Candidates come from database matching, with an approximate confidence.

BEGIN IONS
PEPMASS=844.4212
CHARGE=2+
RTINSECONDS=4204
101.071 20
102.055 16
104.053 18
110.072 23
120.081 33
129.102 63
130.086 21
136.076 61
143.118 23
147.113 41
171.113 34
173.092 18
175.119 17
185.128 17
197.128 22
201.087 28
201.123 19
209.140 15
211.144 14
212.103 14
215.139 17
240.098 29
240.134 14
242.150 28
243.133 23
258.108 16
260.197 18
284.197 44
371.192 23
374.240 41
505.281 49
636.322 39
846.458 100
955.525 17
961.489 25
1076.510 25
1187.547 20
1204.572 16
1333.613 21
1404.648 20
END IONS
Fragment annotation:
- 147.113: y1
- 260.197: y2
- 374.240: y3
- 505.281: y4
- 636.322: y5
- 846.458: y7
- 961.489: y8
- 1076.510: y9
- 1204.572: y10
- 1333.613: y11
- 1404.648: y12
- 171.113: b2
- 284.197: b3
- 129.102: y1-H2O
- 130.086: y1-NH3
- 1187.547: y10-NH3
- 143.118: a2
- 173.092: internal-AE-CO
- 185.128: internal-IA
- 201.087: internal-AE
- 211.144: internal-PL
- 240.098: internal-EQ-H2O
- 242.150: internal-GIA
- 258.108: internal-EQ
- 371.192: internal-GIAE
- 101.071: imm. Q
- 102.055: imm. E
- 104.053: imm. M
Best match: LGIAEQDDPLMMNLK (0.99)
Modifications: none; Calculated monoisotopic mass: 1686.8321 Da; Mass error: -2.5 ppm; Explained intensity: 75%; Bonds covered: 12 of 14; Protein match: DREF transcription factor (Dref, O96083)

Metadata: In terms of species, the sample is from Drosophila melanogaster. Proteolytic enzyme: trypsin. Tandem mass spectra were obtained on Q Exactive by means of HCD fragmentation.